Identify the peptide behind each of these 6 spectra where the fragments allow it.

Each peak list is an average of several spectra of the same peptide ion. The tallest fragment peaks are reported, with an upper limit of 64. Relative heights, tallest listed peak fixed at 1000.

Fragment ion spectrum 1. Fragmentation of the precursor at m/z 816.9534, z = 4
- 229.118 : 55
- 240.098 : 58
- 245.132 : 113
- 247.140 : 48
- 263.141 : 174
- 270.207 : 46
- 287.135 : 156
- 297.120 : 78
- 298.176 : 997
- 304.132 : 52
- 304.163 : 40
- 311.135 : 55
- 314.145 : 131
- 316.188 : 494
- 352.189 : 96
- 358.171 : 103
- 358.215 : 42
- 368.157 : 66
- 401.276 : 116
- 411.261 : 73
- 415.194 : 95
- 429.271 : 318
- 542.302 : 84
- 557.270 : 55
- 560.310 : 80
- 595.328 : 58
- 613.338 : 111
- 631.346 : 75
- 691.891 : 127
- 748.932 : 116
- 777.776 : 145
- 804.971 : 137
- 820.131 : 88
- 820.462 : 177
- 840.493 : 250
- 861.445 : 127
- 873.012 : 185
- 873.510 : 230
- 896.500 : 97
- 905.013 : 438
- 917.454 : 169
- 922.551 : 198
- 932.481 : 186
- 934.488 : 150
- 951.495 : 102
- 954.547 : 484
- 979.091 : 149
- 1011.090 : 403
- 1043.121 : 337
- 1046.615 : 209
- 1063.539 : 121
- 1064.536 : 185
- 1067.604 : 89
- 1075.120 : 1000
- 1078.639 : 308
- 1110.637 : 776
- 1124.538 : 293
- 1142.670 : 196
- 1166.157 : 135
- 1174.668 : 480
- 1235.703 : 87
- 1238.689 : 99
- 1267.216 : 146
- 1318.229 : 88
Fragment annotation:
691.891: y11 2+
804.971: y13 2+ +LL
840.493: y14 2+ +A
905.013: y15 2+ +E
954.547: y16 2+ +V
1011.090: y17 2+ +L
1046.615: y18 2+ +A
1075.120: y19 2+ +G
1110.637: y20 2+ +A
1174.668: y21 2+ +Q
1238.689: y22 2+ +Q
1267.216: y23 2+ +G
316.188: b3 +TTL
429.271: b4 +L
560.310: b5 +M
631.346: b6 +A
873.012: y15-CH4SO 2+
896.500: y15-NH3 2+
922.551: y16-CH4SO 2+
979.091: y17-CH4SO 2+
1043.121: y19-CH4SO 2+
1078.639: y20-CH4SO 2+
1142.670: y21-CH4SO 2+
1166.157: y21-NH3 2+
298.176: b3-H2O
411.261: b4-H2O
542.302: b5-H2O
613.338: b6-H2O
401.276: a4
229.118: int(VE)
245.132: int(LM)
287.135: int(TGQ)
304.132: int(MAT)
314.145: int(GQQ)
358.171: int(ATGQ)
358.215: int(LLM)
415.194: int(TGQQ)
873.510: y15-CH4SO 2+ 13C
Top hit: TTLLMATGQQAGALVEALLVLRNHNLIM(ox)TR [0.99]
Bonds covered: 16 of 29; Protein match: Bifunctional chorismate mutase/prephenate dehydratase (pheA, P0A9J8); Species: Escherichia coli; Residues the ladder does not order: T1-L3, V20-R30

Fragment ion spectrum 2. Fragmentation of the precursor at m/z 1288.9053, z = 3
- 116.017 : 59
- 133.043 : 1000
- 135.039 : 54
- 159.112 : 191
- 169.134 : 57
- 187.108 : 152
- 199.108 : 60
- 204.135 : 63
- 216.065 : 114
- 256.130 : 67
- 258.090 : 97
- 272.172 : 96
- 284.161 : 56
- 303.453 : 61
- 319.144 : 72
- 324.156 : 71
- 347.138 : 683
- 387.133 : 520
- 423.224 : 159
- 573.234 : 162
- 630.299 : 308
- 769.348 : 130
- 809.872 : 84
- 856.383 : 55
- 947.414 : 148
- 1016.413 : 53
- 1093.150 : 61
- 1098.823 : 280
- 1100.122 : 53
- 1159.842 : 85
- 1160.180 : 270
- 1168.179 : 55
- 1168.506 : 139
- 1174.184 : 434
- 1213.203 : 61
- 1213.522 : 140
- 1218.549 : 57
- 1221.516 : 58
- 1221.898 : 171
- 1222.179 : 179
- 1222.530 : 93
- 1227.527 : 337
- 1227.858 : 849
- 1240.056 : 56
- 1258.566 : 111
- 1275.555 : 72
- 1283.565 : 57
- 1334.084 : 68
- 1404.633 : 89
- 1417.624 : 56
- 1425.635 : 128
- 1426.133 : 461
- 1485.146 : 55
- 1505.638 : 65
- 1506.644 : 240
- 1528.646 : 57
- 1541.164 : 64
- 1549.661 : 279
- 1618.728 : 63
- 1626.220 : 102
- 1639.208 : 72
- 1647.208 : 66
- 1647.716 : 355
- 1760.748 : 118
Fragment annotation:
272.172: y2 +PR
630.299: y5 +PTC(cam)
187.108: b2 +SV
347.138: b3 +C(cam)
573.234: b5 +PE
769.348: b7 +PV
856.383: b8 +S
1016.413: b9 +C(cam)
159.112: a2
319.144: a3
133.043: imm(C(cam))
Top hit: SVC(cam)PEPVSC(cam)PSTSC(cam)RPLSC(cam)SPGSSASAIC(cam)RPTC(cam)PR [0.60]

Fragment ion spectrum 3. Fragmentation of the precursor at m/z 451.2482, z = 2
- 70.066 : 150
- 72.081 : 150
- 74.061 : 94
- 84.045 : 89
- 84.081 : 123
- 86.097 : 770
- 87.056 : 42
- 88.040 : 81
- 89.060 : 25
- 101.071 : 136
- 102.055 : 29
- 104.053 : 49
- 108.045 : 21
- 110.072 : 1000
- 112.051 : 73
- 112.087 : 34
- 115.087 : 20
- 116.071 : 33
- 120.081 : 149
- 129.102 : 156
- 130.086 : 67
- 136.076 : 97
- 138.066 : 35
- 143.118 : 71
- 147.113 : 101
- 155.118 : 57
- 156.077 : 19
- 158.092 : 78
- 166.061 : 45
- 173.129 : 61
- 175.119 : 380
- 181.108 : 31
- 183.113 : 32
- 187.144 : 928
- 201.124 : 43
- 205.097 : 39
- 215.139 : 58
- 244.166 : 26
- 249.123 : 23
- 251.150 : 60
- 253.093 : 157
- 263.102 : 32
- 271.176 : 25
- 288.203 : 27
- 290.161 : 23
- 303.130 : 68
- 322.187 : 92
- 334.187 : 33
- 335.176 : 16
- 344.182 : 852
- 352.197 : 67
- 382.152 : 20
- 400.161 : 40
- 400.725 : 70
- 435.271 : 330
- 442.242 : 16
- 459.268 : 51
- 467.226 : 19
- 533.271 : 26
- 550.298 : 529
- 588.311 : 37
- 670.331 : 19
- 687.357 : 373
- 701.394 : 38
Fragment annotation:
175.119: y1 +R
288.203: y2 +L
435.271: y3 +F
550.298: y4 +D
687.357: y5 +H
344.182: y5 2+
400.725: y6 2+ +L
215.139: b2 +TL
352.197: b3 +H
467.226: b4 +D
158.092: y1-NH3
271.176: y2-NH3
533.271: y4-NH3
670.331: y5-NH3
335.176: y5-H2O 2+
334.187: b3-H2O
74.061: a1
187.144: a2
442.242: parent-H2O 2+
251.150: int(LH)
253.093: int(HD)
263.102: int(DF)
400.161: int(HDF)
86.097: imm(L/I)
88.040: imm(D)
110.072: imm(H)
112.087: imm(R-NH3)
120.081: imm(F)
Top hit: TLHDFLR [0.99]
Bonds covered: 6 of 6; Protein match: Phenylalanine--tRNA ligase alpha subunit (pheS, P08312); Species: Escherichia coli; Residues the ladder does not order: none

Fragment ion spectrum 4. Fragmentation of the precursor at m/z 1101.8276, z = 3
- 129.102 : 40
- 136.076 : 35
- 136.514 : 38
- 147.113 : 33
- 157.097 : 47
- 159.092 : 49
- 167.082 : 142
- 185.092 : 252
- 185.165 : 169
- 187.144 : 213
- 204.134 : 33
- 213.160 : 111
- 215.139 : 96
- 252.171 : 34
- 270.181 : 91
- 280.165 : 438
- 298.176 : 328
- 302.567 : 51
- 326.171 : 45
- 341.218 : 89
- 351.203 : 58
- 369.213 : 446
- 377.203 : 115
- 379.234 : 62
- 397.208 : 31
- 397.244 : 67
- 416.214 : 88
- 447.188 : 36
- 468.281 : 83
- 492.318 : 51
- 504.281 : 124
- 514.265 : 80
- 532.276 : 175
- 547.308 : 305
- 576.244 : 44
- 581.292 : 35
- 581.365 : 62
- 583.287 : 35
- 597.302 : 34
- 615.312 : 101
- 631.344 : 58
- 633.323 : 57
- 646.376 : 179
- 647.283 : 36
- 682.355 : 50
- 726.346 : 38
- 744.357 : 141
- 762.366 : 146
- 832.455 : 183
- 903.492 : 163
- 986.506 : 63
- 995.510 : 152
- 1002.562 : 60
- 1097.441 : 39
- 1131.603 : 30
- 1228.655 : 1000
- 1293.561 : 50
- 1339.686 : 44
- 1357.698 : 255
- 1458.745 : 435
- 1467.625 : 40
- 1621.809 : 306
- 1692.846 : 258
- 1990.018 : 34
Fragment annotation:
147.113: y1 +K
204.134: y2 +G
416.214: y4 +PD
576.244: y5 +C(cam)
647.283: y6 +A
1097.441: y10
1293.561: y12 +PV
1467.625: y14 +SS
215.139: b2 +TL
129.102: y1-H2O
326.171: b3-H2O
187.144: a2
136.076: imm(Y)
159.092: imm(W)
Top hit: TLEGWGYDYYVFDKVSSPVSTMMAC(cam)PDGK [0.90]
Bonds covered: 9 of 28; Protein match: Ecotin (eco, P23827); Species: Escherichia coli; Residues the ladder does not order: T1-L2, E3-V15, P18-V19, S20-M23, P26-D27

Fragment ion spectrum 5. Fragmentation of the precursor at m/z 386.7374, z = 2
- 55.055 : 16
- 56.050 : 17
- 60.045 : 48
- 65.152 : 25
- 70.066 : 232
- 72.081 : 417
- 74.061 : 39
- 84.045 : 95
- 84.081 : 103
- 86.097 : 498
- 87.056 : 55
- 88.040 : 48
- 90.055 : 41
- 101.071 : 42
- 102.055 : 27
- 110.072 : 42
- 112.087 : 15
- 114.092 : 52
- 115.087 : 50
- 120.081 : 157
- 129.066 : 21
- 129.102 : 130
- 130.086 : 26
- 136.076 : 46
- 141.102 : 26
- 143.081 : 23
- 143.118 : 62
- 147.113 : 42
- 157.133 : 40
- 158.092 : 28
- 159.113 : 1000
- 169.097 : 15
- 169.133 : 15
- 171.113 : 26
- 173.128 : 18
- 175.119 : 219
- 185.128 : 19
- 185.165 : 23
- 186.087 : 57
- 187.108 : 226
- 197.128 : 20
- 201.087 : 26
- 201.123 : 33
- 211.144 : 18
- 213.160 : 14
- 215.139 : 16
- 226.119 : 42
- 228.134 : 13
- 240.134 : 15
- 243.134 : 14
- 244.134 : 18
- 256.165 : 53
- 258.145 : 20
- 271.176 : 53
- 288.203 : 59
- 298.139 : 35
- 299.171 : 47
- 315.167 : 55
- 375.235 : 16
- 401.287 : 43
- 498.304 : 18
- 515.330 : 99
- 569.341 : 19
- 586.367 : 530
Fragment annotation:
175.119: y1 +R
288.203: y2 +I
401.287: y3 +I
515.330: y4 +N
586.367: y5 +A
187.108: b2 +SV
258.145: b3 +A
158.092: y1-NH3
271.176: y2-NH3
498.304: y4-NH3
569.341: y5-NH3
169.097: b2-H2O
240.134: b3-H2O
60.045: a1
159.113: a2
143.118: int(VA-CO)
171.113: int(VA)
186.087: int(AN)
228.134: int(NI)
299.171: int(ANI)
72.081: imm(V)
86.097: imm(L/I)
87.056: imm(N)
112.087: imm(R-NH3)
Top hit: SVANIIR [0.99]
Bonds covered: 5 of 6; Protein match: Chromosome partition protein MukB (mukB, P22523); Species: Escherichia coli; Residues the ladder does not order: S1-V2

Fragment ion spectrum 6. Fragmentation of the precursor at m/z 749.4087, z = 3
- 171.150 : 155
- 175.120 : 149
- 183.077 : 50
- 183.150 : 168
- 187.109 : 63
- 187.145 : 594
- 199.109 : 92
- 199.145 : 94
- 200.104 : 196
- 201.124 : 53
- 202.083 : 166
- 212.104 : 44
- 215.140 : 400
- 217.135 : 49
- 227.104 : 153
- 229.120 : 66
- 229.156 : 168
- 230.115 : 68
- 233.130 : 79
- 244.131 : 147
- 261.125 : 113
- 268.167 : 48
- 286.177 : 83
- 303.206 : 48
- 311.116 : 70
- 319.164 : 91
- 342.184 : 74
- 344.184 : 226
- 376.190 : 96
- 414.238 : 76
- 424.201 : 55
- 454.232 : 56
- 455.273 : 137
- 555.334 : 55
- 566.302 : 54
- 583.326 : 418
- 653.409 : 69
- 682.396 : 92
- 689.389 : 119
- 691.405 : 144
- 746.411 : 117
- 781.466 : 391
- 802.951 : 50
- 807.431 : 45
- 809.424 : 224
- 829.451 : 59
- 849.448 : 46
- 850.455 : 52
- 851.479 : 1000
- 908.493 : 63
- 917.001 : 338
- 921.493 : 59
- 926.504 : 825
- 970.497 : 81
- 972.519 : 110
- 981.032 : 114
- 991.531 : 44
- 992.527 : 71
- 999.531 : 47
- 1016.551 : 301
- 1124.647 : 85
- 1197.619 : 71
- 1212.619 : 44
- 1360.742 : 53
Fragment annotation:
175.120: y1 +R
691.405: y5
689.389: y11 2+
746.411: y12 2+ +N
802.951: y13 2+ +I
851.479: y14 2+ +P
917.001: y15 2+ +M
981.032: y16 2+ +Q
1016.551: y17 2+ +A
215.140: b2 +TL
286.177: b3 +A
414.238: b4 +Q
1360.742: y11-NH3
908.493: y15-NH3 2+
972.519: y16-NH3 2+
268.167: b3-H2O
187.145: a2
200.104: int(AQ)
212.104: int(NP)
342.184: int(MPI)
682.396: int(PINPLF)
Top hit: TLAQMPINPLFITDFNRVR [0.99]
Bonds covered: 9 of 18; Residues the ladder does not order: T1-L2, P9-D14, F15-V18

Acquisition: In terms of species, the sample is from Escherichia coli. Spectra were acquired by HCD fragmentation.